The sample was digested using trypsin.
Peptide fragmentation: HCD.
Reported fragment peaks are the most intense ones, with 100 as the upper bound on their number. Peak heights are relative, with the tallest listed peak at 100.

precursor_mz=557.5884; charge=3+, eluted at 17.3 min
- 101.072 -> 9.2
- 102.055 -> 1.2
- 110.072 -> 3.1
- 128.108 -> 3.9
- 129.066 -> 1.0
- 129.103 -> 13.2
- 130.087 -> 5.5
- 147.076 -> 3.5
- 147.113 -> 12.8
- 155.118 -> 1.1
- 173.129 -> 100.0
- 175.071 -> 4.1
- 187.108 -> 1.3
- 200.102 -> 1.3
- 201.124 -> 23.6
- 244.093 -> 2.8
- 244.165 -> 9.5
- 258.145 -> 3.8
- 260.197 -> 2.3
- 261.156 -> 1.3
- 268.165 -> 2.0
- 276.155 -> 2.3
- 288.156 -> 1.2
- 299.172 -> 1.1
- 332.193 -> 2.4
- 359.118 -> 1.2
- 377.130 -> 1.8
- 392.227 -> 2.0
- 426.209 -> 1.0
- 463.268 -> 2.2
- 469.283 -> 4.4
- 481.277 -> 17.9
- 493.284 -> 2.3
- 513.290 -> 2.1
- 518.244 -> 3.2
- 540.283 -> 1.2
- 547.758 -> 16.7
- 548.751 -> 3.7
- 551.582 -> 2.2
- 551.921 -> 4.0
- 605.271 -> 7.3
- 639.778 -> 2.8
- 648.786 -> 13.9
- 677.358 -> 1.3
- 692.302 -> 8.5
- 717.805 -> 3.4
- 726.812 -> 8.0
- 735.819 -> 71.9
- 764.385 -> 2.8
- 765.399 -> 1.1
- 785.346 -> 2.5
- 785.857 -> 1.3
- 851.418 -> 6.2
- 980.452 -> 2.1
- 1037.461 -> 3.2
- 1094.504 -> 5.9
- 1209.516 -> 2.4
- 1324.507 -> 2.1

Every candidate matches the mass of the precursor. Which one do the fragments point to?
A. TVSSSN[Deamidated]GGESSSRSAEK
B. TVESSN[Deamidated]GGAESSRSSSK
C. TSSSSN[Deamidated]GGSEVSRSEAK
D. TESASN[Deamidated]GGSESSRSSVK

A fits best. Matched b and y ions: 17 for A, 4 for B, 3 for C and 3 for D.

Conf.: confident
Matched peaks: 102.055 imm E, 129.103 y1-H2O, 130.087 y1-NH3, 147.076 internal-SS-CO, 147.113 y1, 173.129 a2, 175.071 internal-SS, 187.108 internal-VS, 201.124 b2, 244.093 internal-GGE, 258.145 y2-H2O, 276.155 y2, 288.156 b3, 359.118 internal-N[Deamidated]GGE, 377.130 internal-SSSN[Deamidated], 426.209 y8²⁺, 547.758 y11²⁺, 551.582 parent-H2O³⁺, 551.921 parent-H2O³⁺ M+1, 605.271 y12²⁺, 639.778 y13-H2O²⁺, 648.786 y13²⁺, 677.358 y6, 692.302 y14²⁺, 726.812 y15-H2O²⁺, 735.819 y15²⁺, 764.385 y7, 785.346 y16²⁺, 851.418 y8, 980.452 y9, 1094.504 y11, 1209.516 y12